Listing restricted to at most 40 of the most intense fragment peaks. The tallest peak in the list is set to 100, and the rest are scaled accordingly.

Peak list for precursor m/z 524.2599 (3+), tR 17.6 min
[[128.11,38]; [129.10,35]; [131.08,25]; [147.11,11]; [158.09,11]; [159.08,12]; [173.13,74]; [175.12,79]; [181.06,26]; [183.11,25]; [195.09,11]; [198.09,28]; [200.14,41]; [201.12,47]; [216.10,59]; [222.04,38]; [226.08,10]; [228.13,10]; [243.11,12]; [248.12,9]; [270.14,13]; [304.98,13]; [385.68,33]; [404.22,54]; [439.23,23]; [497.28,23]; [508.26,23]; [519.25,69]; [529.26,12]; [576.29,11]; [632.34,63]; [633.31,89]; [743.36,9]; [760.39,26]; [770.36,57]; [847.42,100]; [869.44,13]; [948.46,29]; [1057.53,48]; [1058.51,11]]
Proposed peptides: {"ASQNISTVHGHYTR": "99%"}
Modified residues: none
Chemical formula: C66H103N23O22
Theoretical neutral mass: 1569.7648 Da
Backbone bonds with an ion: 8 of 13
Protein: Probable JmjC domain-containing histone demethylation protein 2C (Jmjd1c, Q69ZK6)
Location: 84-97
Organism: Mus musculus
Order taken from the database: A1-S2, Q3-I5, S6-T7, Y12-T13
Ions assigned: 175.12 (y1); 439.23 (y3); 576.29 (y4); 633.31 (y5); 770.36 (y6); 385.68 (y6^2); 869.44 (y7); 1057.53 (y9); 529.26 (y9^2); 159.08 (b2); 158.09 (y1-NH3); 131.08 (a2)

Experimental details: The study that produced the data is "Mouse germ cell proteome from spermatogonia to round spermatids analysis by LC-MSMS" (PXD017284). The biological source of the sample is Mus musculus. Recorded for this sample: material: male germ cells; fraction: fraction 3. Protease used: trypsin. Instrument: Q Exactive HF; fragmentation: HCD.